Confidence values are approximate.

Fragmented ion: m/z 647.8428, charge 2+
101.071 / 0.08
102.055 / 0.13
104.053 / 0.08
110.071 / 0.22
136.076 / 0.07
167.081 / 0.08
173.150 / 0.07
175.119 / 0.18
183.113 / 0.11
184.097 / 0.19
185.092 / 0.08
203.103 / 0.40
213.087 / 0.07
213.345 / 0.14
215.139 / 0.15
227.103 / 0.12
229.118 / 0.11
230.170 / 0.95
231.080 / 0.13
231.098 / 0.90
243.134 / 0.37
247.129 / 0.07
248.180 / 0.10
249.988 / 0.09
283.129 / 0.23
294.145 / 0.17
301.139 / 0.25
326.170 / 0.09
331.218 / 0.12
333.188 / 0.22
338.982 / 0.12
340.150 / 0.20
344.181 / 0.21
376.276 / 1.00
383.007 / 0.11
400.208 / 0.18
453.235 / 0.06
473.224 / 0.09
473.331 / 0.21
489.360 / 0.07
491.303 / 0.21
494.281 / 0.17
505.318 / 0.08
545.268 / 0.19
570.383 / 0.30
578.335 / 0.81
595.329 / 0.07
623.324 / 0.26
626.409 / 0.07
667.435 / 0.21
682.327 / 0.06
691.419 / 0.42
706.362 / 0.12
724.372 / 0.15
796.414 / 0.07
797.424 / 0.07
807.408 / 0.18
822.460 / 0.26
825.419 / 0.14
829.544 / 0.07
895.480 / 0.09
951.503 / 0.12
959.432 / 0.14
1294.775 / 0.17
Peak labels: 376.28 [y(1) +K[TMT6plex]], 491.30 [y(2) +D], 578.34 [y(3) +S], 691.42 [y(4) +L], 822.46 [y(5) +M], 951.50 [y(6) +E], 231.10 [b(2) +TE], 344.18 [b(3) +L], 473.22 [b(4) +E], 213.09 [b(2)-H2O], 326.17 [b(3)-H2O], 203.10 [a(2)], 102.06 [Imm-E], 104.05 [Imm-M], 230.17 [tag ion]
Call: TELEMLSDK[TMT6plex], near certain, 99%
Modifications: a TMT 6/10/11-plex tag on K9 | Formula: C52[13C]4H96N11[15N]O20S | From protein: Utrophin (UTRN, P46939) | Precursor neutral mass: 1293.671 Da | Residues the ladder does not order: T1-E2

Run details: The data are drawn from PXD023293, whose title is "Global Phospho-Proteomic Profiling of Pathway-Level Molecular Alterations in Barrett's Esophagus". Derived from Homo sapiens. Protease: trypsin. Data acquired on Q Exactive HF-X. These are deconvoluted peaks, so an ion of higher charge, the precursor included, can appear at its 1+ m/z.